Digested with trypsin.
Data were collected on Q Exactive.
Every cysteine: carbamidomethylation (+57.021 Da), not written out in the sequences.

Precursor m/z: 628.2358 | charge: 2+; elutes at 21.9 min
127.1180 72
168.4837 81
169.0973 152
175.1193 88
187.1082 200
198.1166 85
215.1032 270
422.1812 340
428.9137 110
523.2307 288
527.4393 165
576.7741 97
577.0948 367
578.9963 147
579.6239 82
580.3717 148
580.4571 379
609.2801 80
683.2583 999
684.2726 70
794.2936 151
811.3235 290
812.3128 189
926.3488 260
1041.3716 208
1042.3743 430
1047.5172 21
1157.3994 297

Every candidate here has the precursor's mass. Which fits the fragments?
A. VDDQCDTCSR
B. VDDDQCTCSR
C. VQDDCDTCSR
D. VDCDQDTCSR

Answer: B

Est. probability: 99%
Labelled peaks: 683.2583 [y5] | 422.1812 [y3] | 811.3235 [y6] | 523.2307 [y4] | 215.1032 [b2] | 926.3488 [y7] | 1041.3716 [y8] | 187.1082 [a2] | 794.2936 [y6-NH3] | 175.1193 [y1]